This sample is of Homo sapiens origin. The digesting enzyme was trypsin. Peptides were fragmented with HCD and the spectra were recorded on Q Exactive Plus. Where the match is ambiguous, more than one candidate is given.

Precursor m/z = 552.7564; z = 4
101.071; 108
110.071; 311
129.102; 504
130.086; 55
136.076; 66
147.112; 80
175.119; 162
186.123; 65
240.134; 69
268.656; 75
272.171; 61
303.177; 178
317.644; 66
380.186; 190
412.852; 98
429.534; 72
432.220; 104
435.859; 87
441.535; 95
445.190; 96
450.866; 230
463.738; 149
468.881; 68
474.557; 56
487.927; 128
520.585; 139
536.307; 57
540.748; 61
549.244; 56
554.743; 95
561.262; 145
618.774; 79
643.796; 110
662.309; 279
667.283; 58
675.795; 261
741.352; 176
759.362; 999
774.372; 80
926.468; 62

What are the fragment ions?
175.119 is y1; 303.177 is y2; 432.220 is y3; 561.262 is y4; 662.309 is y5; 759.362 is y6; 380.186 is y6²⁺; 554.743 is b9²⁺; 618.774 is b10²⁺; 412.852 is b10³⁺; 675.795 is b11²⁺; 450.866 is b11³⁺; 741.352 is y6-H2O; 240.134 is b2-NH3; 667.283 is b11-NH3²⁺; 101.071 is immonium Q; 110.071 is immonium H

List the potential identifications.
KQVDSEHM[+15.9949]HQNVPTEEQR
Estimated confidence: secure, 99%

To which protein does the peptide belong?
Transcriptional regulator ATRX (ATRX, P46100), residues 467 to 484.